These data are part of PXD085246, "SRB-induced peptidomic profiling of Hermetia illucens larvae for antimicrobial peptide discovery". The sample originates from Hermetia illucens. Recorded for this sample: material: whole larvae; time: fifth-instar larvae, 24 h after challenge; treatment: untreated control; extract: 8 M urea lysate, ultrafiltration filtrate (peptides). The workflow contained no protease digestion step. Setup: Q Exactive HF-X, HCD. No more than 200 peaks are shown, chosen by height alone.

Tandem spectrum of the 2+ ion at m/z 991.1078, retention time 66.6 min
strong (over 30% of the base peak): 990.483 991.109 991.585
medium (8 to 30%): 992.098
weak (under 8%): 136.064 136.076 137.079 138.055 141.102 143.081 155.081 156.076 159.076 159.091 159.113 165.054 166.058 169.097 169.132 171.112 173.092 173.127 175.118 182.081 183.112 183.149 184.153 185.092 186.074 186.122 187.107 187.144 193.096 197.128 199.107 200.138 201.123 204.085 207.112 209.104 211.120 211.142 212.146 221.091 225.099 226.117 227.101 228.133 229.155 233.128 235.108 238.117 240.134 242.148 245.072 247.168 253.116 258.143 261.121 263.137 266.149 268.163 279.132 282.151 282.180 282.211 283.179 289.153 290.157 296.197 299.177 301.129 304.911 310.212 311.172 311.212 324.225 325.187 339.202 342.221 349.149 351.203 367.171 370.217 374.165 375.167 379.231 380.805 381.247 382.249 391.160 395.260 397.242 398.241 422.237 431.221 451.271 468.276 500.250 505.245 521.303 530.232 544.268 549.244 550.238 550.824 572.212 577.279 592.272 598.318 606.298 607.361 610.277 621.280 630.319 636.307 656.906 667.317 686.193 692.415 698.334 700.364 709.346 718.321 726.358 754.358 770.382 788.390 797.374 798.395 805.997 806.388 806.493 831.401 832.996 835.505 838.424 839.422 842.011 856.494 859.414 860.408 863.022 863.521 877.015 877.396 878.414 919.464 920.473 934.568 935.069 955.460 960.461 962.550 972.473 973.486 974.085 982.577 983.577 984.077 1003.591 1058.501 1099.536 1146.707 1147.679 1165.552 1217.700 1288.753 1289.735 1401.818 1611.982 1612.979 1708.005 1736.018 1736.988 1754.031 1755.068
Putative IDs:
  ARAAPLLAAPAPIVAARAAPL (fairly confident, 90%)
Modifications: none
Formula: C91H157N27O22
Calculated mass: 1980.1996 Da
Error: +0.7 ppm
Share of listed intensity explained: 6%
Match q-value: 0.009
Protein: Larval cuticle protein A2B (HERILL_LOCUS6310, A0A7R8YT67)
Location: 71-91
Taxon: Hermetia illucens
Observed mass: 1980.201 Da
Fragment ions: y2 at 229.16 | y12 at 1146.71 | y14 at 1288.75 | y17 at 1611.98 | y18 2+ at 842.01 | y19 at 1754.03 | b3 at 299.18 | b4 at 370.22 | b9 at 835.51 | b11 at 1003.59 | b12 2+ at 550.82 | b13 2+ at 607.36 | b14 2+ at 656.91 | b15 2+ at 692.42 | b17 2+ at 806.00 | b19 2+ at 877.02 | y2-H2O at 211.14 | y3-H2O at 282.18 | b2-NH3 at 211.12 | b3-NH3 at 282.15 | b18-NH3 2+ at 833.00 | b19-NH3 at 1736.02 | a4 at 342.22 | precursor-NH3 2+ at 982.58 | y2-H2O isotope at 212.15 | b17 2+ isotope at 806.49 | y17 isotope at 1612.98